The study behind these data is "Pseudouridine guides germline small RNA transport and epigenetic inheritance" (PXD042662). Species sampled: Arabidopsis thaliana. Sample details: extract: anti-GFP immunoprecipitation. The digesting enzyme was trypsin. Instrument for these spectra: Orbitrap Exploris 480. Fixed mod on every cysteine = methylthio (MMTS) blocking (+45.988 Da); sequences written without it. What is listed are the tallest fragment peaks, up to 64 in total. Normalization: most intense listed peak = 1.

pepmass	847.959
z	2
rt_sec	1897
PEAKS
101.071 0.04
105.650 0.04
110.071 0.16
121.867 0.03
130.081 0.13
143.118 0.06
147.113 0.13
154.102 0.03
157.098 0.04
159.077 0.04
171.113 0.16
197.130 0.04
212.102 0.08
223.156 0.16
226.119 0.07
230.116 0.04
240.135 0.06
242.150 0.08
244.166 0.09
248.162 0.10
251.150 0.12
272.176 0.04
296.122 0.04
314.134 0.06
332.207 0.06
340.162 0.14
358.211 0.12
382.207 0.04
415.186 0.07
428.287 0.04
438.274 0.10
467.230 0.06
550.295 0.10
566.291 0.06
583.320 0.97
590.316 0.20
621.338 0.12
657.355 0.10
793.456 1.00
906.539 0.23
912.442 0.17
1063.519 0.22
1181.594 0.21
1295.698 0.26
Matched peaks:
- y1 +K, 147.113
- y2 +P, 244.166
- y3 +N, 358.211
- y5 +PQ, 583.320
- y7 +PL, 793.456
- y8 +L, 906.539
- y12, 1295.698
- b2 +VA, 171.113
- b3 +A, 242.150
- y5-NH3, 566.291
- b5-H2O, 382.207
- a2, 143.118
- internal-AS, 159.077
- internal-NP, 212.102
- internal-PQ, 226.119
- internal-PQN, 340.162
- internal-PLPQN, 550.295
- Q immonium, 101.071
Rank 1: VAASASSSQLPLPQNPK
Confidence: 99%
Also possible: none close
Mods: none | Molecular formula: C73H123N21O25 | Monoisotopic mass: 1693.8999 Da | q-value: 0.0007 | From protein: AT5g04600/T32M21_200 (T32M21_200, Q9LZ65) | Organism: Arabidopsis thaliana | Order taken from the database: V1-A2, S4-A5, S6-Q9, P11-L12, P13-Q14